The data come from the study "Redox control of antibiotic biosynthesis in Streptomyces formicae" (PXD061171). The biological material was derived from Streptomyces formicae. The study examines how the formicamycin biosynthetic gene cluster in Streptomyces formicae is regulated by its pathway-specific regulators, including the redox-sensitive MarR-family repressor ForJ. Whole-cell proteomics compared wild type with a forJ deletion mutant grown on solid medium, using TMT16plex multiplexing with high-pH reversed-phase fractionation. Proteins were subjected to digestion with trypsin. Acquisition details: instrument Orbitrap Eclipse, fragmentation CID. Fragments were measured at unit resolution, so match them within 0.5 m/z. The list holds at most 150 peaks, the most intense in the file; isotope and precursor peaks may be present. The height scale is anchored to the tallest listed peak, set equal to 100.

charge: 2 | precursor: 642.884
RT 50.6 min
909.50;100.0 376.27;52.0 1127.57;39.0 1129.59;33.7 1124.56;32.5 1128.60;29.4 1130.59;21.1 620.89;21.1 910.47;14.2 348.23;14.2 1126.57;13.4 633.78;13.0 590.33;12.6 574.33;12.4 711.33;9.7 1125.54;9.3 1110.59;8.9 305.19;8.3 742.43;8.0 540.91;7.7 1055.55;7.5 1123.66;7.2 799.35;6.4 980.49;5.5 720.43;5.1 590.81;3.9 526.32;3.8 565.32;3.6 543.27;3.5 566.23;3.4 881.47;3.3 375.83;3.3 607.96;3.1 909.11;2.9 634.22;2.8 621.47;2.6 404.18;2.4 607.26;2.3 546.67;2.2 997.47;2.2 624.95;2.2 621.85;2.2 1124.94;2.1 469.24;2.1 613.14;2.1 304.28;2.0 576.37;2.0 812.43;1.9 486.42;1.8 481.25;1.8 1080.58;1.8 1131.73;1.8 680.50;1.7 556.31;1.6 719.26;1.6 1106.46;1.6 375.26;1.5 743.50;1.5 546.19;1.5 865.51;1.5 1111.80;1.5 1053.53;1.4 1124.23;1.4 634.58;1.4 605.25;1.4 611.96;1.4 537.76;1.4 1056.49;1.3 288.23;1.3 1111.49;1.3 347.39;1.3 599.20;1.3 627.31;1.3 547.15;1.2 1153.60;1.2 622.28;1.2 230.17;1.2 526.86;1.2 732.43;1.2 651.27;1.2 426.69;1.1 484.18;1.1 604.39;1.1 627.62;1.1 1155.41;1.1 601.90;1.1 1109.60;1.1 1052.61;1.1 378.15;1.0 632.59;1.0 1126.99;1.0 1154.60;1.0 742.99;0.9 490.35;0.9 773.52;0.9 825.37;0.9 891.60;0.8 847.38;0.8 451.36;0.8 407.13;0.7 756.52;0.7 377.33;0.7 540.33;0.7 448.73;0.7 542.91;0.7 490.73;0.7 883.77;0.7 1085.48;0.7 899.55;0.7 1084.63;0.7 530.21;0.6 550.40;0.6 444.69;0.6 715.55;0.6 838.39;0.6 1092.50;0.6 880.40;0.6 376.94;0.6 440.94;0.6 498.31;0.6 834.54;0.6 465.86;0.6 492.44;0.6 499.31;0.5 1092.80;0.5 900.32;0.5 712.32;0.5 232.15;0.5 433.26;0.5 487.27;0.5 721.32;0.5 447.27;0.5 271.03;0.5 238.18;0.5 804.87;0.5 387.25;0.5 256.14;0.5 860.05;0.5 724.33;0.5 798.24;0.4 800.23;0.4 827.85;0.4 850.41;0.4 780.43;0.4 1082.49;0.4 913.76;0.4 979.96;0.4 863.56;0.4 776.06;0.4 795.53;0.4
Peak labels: 909.50 is y9 | 376.27 is b1 | 910.47 is y9+i | 348.23 is a1 | 633.78 is prec-H2O²⁺ | 574.33 is b3 | 711.33 is y7 | 1110.59 is b9 | 742.43 is b5 | 799.35 is b6 | 980.49 is b8-NH3 | 526.32 is y5-NH3 | 543.27 is y5 | 997.47 is b8 | 469.24 is y4-NH3 | 1111.49 is b9+i | 712.32 is y7+i | 800.23 is b6+i
Proposed peptide: [TMTpro]-APTPAGPTLR
Match probability: 99%
Modifications: a TMTpro tag on the N-terminus
Formula: C51[13C]7H98N14[15N]2O16
Share of listed intensity explained: 40%
Protein match: Bona fide RidA/YjgF/TdcF/RutC subgroup (KY5_5130, A0A291QF16)
Protein's organism: Streptomyces formicae
Measured neutral mass: 1283.753 Da
Residues the ladder does not order: P2-T3, P4-A5, P7-T8